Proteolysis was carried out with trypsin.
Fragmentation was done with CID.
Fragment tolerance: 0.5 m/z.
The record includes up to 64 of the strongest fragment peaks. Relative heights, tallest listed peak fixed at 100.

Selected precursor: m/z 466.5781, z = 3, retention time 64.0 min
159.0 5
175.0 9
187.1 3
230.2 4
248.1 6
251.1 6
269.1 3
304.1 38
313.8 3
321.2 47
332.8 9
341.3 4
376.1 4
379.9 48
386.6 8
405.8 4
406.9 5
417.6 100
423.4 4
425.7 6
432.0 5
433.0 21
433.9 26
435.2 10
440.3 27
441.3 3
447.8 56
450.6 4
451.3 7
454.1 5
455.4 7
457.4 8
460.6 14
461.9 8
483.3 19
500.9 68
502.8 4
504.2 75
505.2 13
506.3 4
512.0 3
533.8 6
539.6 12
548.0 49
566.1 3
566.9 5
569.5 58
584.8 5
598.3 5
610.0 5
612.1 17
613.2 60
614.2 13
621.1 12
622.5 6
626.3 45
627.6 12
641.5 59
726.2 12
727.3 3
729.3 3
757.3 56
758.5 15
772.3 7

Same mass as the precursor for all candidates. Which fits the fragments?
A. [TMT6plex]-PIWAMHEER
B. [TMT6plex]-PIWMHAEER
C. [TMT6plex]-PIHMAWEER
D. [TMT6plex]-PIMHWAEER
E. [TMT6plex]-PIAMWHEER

Candidate B: [TMT6plex]-PIWMHAEER. Matching the b and y ions to the spectrum gives 10 for A, 15 for B, 7 for C, 9 for D and 7 for E.

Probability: 99%
Peak annotations: [(159.0, "imm W"), (175.0, "y1"), (304.1, "y2"), (321.2, "y5++"), (386.6, "y6++"), (433.0, "y3"), (440.3, "b2"), (441.3, "b2 13C"), (447.8, "b5++"), (460.6, "parent-H2O+++"), (483.3, "b6++"), (504.2, "y4"), (505.2, "y4 13C"), (548.0, "b7++"), (598.3, "a3"), (612.1, "b8++"), (626.3, "b3"), (757.3, "b4"), (758.5, "b4 13C"), (772.3, "y6")]